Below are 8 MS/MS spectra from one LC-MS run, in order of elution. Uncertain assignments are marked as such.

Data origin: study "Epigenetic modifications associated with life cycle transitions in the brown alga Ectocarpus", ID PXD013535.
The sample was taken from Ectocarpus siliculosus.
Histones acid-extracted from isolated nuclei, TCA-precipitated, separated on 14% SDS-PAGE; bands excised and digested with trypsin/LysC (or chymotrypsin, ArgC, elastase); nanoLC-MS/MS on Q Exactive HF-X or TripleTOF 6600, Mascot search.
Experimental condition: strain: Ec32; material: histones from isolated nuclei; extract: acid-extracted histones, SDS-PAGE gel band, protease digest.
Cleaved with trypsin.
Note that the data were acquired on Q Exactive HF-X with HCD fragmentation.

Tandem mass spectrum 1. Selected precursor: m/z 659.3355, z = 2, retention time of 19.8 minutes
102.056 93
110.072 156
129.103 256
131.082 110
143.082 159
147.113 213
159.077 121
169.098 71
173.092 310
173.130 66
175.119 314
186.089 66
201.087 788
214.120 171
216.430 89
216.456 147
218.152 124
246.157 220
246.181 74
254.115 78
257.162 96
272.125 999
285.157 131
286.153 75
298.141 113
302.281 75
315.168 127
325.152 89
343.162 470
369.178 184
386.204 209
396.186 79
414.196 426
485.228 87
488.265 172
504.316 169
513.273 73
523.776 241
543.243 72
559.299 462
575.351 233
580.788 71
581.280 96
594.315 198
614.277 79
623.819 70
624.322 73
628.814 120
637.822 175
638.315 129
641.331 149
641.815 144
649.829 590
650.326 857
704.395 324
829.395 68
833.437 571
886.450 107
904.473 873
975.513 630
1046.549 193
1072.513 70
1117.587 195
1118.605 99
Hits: {"AEAAAAEEASGK(me)AK": 0.85, "other": 0.15}
Peaks accounted for:
ion	m/z
b3	272.125
y9	904.473
prec-H2O++	650.326
b2	201.087
y10	975.513
y8	833.437
b4	343.162
y12++	559.299
b5	414.196
y7	704.395
a2	173.092
y1-H2O	129.103
y11++	523.776
y6	575.351
y1	147.113
a5	386.204
y12	1117.587
y11	1046.549
y10++	488.265
int AAA	214.120
y5	504.316
int AA	143.082
int AAAA	285.157
a4	315.168
y2	218.152
int AS	159.077
int AS-CO	131.082
imm E	102.056
b4-H2O	325.152
b5-H2O	396.186
b7	614.277
b3-H2O	254.115
y13++ 13C	624.322
y13++	623.819

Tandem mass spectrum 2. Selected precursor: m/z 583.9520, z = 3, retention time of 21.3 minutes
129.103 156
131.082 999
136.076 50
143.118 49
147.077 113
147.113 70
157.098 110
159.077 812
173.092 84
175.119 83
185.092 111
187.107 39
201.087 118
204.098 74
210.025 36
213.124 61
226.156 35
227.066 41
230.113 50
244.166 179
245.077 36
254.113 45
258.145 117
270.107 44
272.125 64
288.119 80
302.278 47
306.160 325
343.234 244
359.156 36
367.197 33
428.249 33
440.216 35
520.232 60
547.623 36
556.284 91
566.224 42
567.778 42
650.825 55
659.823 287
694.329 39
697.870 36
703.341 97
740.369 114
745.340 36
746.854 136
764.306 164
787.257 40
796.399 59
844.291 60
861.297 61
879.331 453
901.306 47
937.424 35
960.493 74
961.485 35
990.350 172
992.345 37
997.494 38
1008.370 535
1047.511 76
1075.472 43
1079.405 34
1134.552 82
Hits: {"SAVSSPASSGGGSKW(diox)QPK": 0.35, "other": 0.65}
Peaks accounted for:
ion	m/z
a2	131.082
b2	159.077
y13++	659.823
y2	244.166
y1-H2O	129.103
y15++	746.854
b3	258.145
y14++	703.341
y1	147.113
int SSP	272.125
int SSP-H2O	254.113
y14-H2O++	694.329
y2-H2O	226.156

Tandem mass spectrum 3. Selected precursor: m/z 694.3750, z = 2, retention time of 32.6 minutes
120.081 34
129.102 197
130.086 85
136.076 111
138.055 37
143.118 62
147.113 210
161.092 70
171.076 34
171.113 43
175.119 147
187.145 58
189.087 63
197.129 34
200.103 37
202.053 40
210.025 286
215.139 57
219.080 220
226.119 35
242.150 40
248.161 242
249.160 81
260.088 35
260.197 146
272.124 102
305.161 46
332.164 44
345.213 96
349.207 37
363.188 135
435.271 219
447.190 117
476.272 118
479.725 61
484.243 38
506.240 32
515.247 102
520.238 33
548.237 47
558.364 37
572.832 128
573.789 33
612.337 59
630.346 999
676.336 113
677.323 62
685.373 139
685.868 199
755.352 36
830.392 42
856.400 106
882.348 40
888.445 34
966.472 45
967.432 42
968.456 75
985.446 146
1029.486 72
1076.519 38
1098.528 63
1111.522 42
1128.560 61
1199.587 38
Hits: {"QDEK(me)ISDQAVIK": 0.50, "QDE(me)KISDQAVIK": 0.25, "QDEKISD(me)QAVIK": 0.10, "other": 0.15}
The fragments leave the site open.
Peaks accounted for (top candidate):
ion	m/z
y11++	630.346
y1	147.113
prec-NH3++	685.868
y1-H2O	129.102
y2	260.197
prec-H2O++	685.373
y10++	572.832
b4	515.247
y1-NH3	130.086
b9	1029.486
b8++	479.725
b10	1128.560
b7	830.392
b10-NH3	1111.522
y5	558.364
b9-H2O++	506.240

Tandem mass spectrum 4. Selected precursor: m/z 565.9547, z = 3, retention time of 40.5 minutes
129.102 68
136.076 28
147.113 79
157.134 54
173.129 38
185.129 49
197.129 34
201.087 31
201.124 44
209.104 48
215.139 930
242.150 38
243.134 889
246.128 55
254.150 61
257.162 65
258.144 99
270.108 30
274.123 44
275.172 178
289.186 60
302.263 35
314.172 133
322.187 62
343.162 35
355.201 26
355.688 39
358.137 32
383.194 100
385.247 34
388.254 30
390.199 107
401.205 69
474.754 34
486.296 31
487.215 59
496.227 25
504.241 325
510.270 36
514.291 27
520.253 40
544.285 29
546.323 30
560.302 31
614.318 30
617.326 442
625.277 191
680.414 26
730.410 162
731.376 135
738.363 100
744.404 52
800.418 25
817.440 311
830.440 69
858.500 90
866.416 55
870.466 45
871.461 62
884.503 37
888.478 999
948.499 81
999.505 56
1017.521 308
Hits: {"AHIC(pam)EIQVNGGDVAAK": 0.90}
Peaks accounted for:
ion	m/z
y7	617.326
b5	625.277
y8	731.376
b6	738.363
y1	147.113
y9	830.440
y1-H2O	129.102
b3	322.187
y3	289.186
b7	866.416
b2	209.104
y2-NH3	201.124
y6	560.302
y4	388.254
b4	496.227

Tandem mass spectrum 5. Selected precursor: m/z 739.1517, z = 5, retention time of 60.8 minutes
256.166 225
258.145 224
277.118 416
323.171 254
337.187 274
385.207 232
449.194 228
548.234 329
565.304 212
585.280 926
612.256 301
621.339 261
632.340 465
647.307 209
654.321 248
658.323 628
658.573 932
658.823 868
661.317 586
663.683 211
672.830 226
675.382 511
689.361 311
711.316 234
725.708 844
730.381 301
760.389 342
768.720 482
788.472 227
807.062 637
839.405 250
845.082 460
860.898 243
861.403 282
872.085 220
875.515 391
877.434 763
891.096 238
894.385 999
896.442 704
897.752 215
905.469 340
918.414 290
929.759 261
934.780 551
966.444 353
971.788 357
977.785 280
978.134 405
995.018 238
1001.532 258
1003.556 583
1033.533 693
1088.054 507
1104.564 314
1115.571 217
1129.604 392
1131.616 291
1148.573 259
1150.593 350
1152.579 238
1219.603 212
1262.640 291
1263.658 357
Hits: {"IAAEFEVEDGPN(deam)DEGEMFERPAKPSDRIPGPYK": 0.70, "IAAEFEVEDGPNDEGEMFERPAKPSDRIPGPYK isolated at M+1": 0.20}
Deamidation and a 13C precursor both add about 1 Da.
Peaks accounted for (top candidate):
ion	m/z
y19+++	725.708
y21+++	807.062
b6	661.317
y19++	1088.054
y20+++	768.720
y10	1129.604
b7	760.389
y17++	995.018
y20++	1152.579
b4	385.207
b3	256.166
y10++	565.304
y17+++	663.683

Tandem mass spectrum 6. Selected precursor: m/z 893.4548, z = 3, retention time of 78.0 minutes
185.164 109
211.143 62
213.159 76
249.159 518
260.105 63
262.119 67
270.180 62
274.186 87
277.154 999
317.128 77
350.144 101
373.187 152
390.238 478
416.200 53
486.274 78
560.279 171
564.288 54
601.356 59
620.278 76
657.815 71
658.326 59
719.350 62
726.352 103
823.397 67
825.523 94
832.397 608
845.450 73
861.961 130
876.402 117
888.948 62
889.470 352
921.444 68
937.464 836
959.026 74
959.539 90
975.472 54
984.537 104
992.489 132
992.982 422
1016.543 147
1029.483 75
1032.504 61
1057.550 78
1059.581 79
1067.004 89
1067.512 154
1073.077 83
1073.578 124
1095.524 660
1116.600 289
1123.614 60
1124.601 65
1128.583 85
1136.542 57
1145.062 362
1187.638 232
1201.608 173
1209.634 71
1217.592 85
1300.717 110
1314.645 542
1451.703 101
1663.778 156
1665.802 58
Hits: {"IYLVGMQPLPDHPGGAAELVC(cam)E(me)AAR": 0.75, "IYLVGMQPLPDHPGGAAELVC(cam)EAAR(me)": 0.10, "other": 0.15}
The fragments leave the site open.
Peaks accounted for (top candidate):
ion	m/z
b2	277.154
y18++	937.464
y21++	1095.524
y16++	832.397
y13	1314.645
a2	249.159
b3	390.238
y19-NH3++	992.982
y22++	1145.062
y23++	1201.608
int PLPDH	560.279
y16	1663.778
y20++ 13C	1067.512
int LVC(cam)	373.187
y19-H2O++	992.489
int LV-CO	185.164
y14++	726.352
y14	1451.703
int PDH	350.144
y20++	1067.004
y12	1217.592
int GMQ	317.128
int LV	213.159
y5	620.278
b11-H2O	1209.634
y13++	657.815
y16-H2O++	823.397
int MQ	260.105
y6	719.350
y17++	888.948
int PL	211.143
int LVG	270.180
y9	1032.504
y22-NH3++	1136.542

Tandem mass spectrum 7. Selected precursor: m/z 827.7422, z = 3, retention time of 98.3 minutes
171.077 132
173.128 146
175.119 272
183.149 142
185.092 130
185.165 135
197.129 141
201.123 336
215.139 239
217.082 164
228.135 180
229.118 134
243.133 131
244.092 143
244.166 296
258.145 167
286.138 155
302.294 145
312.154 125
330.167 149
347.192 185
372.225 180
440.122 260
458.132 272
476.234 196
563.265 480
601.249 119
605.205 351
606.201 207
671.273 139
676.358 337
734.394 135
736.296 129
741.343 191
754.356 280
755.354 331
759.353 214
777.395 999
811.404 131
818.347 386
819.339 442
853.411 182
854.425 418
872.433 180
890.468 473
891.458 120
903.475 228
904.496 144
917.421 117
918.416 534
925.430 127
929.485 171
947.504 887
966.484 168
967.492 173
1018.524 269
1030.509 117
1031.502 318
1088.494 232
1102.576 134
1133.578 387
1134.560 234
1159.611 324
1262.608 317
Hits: {"TTTSESGLLSELEDAGLTLSEAEK": 0.90}
Peaks accounted for:
ion	m/z
y7	777.395
y9	947.504
y5	563.265
y8	890.468
y11	1133.578
y6	676.358
y12	1262.608
y10	1018.524
b11-H2O	1088.494
b8-H2O	759.353
y4	476.234
y3	347.192
b9-H2O	872.433
y9-H2O	929.485
y2-H2O	258.145
b3-H2O	286.138
y3-NH3	330.167
int DAG	244.092
b2-H2O	185.092

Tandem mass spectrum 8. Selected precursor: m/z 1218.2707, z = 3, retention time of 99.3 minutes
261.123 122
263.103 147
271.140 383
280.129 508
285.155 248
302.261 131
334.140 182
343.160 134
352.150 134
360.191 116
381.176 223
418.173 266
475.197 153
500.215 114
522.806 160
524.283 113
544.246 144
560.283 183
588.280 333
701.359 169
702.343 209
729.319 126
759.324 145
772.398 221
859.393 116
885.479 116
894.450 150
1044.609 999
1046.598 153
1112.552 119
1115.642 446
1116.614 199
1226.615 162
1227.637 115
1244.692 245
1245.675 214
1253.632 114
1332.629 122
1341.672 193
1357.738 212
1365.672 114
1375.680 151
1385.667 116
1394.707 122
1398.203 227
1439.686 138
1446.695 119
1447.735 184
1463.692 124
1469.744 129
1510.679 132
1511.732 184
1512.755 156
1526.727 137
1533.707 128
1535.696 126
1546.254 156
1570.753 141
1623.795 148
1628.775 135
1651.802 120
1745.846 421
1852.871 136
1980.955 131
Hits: {"AAQM(ox)GILALMVHEELNN(deam)KPYVINDLVGASYTFN": 0.15, "AAQM(ox)GILALMVHEELN(deam)NKPYVINDLVGASYTFN": 0.10, "AAQM(ox)GILALMVHEELNNKPYVIN(deam)DLVGASYTFN": 0.10, "other": 0.65}
The fragments leave the site open.
Peaks accounted for (top candidate):
ion	m/z
y2	280.129
b3	271.140
b6	588.280
b4	418.173
b25++	1398.203
y3	381.176
b8	772.398
int PYVIND	702.343
b24++	1341.672
b26++	1447.735
a6	560.283
int SYT-H2O	334.140
b7	701.359
b29-H2O++	1546.254
b5	475.197
y24-H2O++	1375.680
b15	1623.795
y2-NH3	263.103
y7	759.324
y4	544.246
b17	1852.871
int SYT	352.150
int LNN(deam)	343.160
b18	1980.955
y13-H2O	1394.707
b20-NH3++	1112.552
b9	885.479
int PYV	360.191
b6-CH4SO	524.283